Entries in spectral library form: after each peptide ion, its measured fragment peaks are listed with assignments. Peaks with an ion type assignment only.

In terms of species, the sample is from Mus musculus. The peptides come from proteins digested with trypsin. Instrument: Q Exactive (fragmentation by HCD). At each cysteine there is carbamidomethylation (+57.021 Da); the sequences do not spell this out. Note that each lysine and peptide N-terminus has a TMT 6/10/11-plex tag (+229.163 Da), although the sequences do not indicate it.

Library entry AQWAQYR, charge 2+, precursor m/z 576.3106
mass=101.071 | h=270 | ion=imm(Q)
mass=112.087 | h=181 | ion=imm(R-NH3)
mass=136.075 | h=580 | ion=imm(Y)
mass=158.092 | h=428 | ion=y1-NH3
mass=159.091 | h=238 | ion=imm(W)
mass=175.119 | h=908 | ion=y1
mass=200.102 | h=134 | ion=int. AQ
mass=230.170 | h=1000 | ion=whole tag
mass=273.212 | h=250 | ion=a1
mass=301.207 | h=340 | ion=b1
mass=315.144 | h=53 | ion=int. QW
mass=321.155 | h=284 | ion=y2-NH3
mass=338.181 | h=109 | ion=y2
mass=386.181 | h=138 | ion=int. QWA
mass=401.270 | h=125 | ion=a2
mass=429.265 | h=685 | ion=b2
mass=449.213 | h=60 | ion=y3-NH3
mass=466.239 | h=52 | ion=y3
mass=537.277 | h=161 | ion=y4
mass=587.349 | h=211 | ion=a3
mass=615.344 | h=593 | ion=b3
mass=658.384 | h=91 | ion=a4
mass=686.380 | h=592 | ion=b4
mass=706.333 | h=50 | ion=y5-NH3
mass=723.355 | h=185 | ion=y5
mass=786.444 | h=118 | ion=a5
mass=814.439 | h=421 | ion=b5
mass=834.388 | h=52 | ion=y6-NH3
mass=851.414 | h=210 | ion=y6
Assignment confidence: 99%